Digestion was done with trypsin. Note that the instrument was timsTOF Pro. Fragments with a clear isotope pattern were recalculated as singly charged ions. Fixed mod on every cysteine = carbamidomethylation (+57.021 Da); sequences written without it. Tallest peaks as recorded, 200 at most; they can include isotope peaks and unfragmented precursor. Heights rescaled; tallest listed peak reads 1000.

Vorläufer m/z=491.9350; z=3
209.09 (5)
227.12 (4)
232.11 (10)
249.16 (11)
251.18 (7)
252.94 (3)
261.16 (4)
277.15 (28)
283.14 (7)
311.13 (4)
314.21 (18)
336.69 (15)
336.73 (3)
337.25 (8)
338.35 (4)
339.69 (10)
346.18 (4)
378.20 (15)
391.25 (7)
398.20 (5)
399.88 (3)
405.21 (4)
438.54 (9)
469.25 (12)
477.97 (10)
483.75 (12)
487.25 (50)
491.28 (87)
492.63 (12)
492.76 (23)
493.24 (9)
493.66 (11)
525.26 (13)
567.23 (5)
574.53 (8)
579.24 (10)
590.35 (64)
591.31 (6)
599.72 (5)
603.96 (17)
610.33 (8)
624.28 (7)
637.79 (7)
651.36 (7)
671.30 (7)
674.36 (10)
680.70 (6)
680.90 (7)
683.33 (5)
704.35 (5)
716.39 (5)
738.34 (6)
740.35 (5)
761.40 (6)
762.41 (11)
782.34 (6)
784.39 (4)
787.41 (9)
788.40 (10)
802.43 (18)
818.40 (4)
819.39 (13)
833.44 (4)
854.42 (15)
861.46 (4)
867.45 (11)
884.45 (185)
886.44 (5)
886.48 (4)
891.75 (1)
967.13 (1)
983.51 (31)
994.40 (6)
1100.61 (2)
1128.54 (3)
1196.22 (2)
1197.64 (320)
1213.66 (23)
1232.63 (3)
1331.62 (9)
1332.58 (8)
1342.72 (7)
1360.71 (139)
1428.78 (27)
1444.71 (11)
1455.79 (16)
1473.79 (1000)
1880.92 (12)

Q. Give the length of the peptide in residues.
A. 12 residues.

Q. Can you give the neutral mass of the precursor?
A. The expression (m/z − 1.00728) × 3 evaluates to 1472.783 Da.

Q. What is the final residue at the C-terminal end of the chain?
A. Lysine, i.e. K.

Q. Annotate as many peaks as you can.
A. 249.16 a2, 261.16 y2, 277.15 b2, 314.21 int K(+86.04)V, 336.69 y6^2, 378.20 int YK(+86.04), 487.25 y4, 590.35 b4, 802.43 b6, 884.45 y8, 983.51 y9, 1197.64 y10, 1360.71 y11, 1473.79 p

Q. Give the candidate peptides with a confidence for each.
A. LYK(+86.04)VPDGKPENK 90%

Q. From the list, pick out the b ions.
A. b2, b4 and b6.

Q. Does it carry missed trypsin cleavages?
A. None.

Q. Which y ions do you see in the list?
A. y2, y4, y6, y8, y9, y10 and y11.

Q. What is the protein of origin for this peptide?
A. Inorganic pyrophosphatase 2, mitochondrial (Ppa2, Q91VM9), residues 235 to 246.